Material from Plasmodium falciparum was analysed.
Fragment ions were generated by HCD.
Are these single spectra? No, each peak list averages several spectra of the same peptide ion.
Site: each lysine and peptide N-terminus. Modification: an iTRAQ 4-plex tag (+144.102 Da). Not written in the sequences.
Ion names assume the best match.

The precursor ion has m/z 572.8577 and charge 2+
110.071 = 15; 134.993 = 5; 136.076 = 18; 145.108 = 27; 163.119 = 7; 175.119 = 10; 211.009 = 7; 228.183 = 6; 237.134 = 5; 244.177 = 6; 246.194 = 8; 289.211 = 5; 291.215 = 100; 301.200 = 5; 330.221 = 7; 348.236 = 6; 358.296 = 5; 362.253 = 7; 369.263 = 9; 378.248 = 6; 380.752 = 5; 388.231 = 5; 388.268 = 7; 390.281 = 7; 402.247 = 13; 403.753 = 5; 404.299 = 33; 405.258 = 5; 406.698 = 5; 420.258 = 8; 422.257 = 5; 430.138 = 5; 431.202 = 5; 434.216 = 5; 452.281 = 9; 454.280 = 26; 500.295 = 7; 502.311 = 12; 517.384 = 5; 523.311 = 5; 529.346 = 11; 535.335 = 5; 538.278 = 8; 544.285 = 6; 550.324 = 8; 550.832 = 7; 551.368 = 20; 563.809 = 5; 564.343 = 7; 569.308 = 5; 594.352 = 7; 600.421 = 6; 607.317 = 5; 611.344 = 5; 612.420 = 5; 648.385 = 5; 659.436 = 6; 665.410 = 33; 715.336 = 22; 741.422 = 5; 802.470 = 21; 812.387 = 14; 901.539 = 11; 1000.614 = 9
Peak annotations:
- 291.215: y1 +K
- 404.299: y2 +L
- 551.368: y3 +F
- 665.410: y4 +N
- 802.470: y5 +H
- 901.539: y6 +V
- 244.177: b1 +V
- 594.352: b4 +VHN
- 741.422: b5 +F
- 648.385: y4-NH3
- 564.343: prec-NH3²⁺
- 110.071: immonium H
- 145.108: cleaved tag
Sequences that fit:
1. VVHNFLK: 99%
PTMs: only the fixed ones | Monoisotopic mass: 1143.7008 Da | Order taken from the database: none